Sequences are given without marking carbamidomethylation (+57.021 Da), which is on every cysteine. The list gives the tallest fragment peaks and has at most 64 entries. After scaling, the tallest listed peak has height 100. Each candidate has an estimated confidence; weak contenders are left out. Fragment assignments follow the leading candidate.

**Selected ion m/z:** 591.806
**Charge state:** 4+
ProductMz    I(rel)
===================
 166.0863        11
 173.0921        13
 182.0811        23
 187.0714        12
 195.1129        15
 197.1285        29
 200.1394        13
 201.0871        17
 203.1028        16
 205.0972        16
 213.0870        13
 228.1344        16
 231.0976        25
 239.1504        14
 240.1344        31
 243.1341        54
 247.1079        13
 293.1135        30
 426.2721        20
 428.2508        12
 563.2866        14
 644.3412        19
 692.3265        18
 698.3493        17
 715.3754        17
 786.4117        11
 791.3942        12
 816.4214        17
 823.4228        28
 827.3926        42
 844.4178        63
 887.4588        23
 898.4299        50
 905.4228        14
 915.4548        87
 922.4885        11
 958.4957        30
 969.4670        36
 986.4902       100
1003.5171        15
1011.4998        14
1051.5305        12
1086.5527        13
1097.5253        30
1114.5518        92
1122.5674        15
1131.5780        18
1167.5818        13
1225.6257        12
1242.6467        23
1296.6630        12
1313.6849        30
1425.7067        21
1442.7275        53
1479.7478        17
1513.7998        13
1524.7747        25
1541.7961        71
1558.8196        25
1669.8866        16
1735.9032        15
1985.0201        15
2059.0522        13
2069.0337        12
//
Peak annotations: 823.4228 is y7, 922.4885 is y8, 1051.5305 is y9, 1122.5674 is y10, 644.3412 is b5, 715.3754 is b6, 844.4178 is b7, 915.4548 is b8, 986.4902 is b9, 1114.5518 is b10, 1242.6467 is b11, 1313.6849 is b12, 1442.7275 is b13, 1541.7961 is b14, 1669.8866 is b15, 243.1341 is y2-H2O, 816.4214 is y15-H2O++, 698.3493 is b6-NH3, 827.3926 is b7-NH3, 898.4299 is b8-NH3, 969.4670 is b9-NH3, 1097.5253 is b10-NH3, 1225.6257 is b11-NH3, 1296.6630 is b12-NH3, 1425.7067 is b13-NH3, 1524.7747 is b14-NH3, 1985.0201 is b18-H2O, 887.4588 is a8, 958.4957 is a9, 1086.5527 is a10, 1513.7998 is a14, 173.0921 is internal EA-CO, 187.0714 is internal GE, 200.1394 is internal KA, 201.0871 is internal EA, 203.1028 is internal ET-CO, 205.0972 is internal FG, 213.0870 is internal ET-H2O, 231.0976 is internal ET, 428.2508 is internal KAEV
Assignment: KTREEAEAAQKAEVKFGETEL, 0.99
Molecular formula: C101H166N28O37
Monoisotopic mass: 2363.1969 Da
Share of listed intensity explained: 74%
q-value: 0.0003
Protein: Lupus La protein (ssb-1, O01806)
Species: Caenorhabditis elegans
Measured neutral mass: 2363.195 Da
Order not fixed by the main ion series: K1-E5, F16-L21

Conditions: Species of origin: Caenorhabditis elegans. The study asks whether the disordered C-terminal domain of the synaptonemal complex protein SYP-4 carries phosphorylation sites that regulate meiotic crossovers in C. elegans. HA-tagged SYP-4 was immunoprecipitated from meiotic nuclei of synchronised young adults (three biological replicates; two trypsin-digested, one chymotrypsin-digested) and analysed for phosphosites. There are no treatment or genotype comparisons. Conditions of this sample: strain: syp-4::ha(ie29); gfp::cosa-1(meIs8); genotype: HA-tagged SYP-4, GFP-tagged COSA-1; material: meiotic nuclei from germline; time: young adult (48 hours after L1); medium: peptone-enriched nematode growth medium with E. coli OP50; treatment: bait: anti-HA antibody (SYP-4::HA); extract: anti-HA immunoprecipitation, in-gel digestion. The digest was prepared with chymotrypsin.